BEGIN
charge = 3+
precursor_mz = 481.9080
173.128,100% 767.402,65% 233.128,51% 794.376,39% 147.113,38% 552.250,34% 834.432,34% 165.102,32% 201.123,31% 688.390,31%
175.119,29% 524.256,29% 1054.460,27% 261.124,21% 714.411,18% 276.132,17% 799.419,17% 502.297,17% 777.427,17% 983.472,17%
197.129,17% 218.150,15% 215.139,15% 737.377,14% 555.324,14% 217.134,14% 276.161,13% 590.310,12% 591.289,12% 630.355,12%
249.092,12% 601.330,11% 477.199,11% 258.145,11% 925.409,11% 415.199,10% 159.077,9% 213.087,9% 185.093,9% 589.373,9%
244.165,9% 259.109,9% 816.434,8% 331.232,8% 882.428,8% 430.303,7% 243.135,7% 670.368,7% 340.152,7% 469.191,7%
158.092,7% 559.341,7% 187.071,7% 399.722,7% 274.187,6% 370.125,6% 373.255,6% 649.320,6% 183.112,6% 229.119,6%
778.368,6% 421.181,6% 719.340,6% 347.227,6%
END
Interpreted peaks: 173.128 (a(2)); 767.402 (y(7)); 147.113 (y(1)); 201.123 (b(2)); 983.472 (y(9)); 555.324 (y(5)); 477.199 (internal-PYTD); 415.199 (y(11)^3); 882.428 (y(8)); 183.112 (b(2)-H2O); 421.181 (internal-PDHA); 347.227 (y(3))
Best hit: TVPYTDPDHASLK (0.99)
Mods: none; Chemical formula: C64H98N16O22; Theoretical neutral mass: 1442.7042 Da; Precursor error: -1.4 ppm; From protein: Presequence protease, mitochondrial (PITRM1, Q5JRX3); Location: 872-884; Taxon: Homo sapiens; Order not shown by the fragments: T1-V2, P3-Y4, P7-D8, H9-A10, S11-L12

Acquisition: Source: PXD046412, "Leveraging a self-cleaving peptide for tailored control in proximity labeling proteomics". Sample source (organism): Homo sapiens. The sample: material: cells; extract: streptavidin pull-down of biotinylated proteins. Cleaved with trypsin. Spectra from Q Exactive HF. Processing: isotope clusters collapsed and converted to charge 1; other peaks left as measured.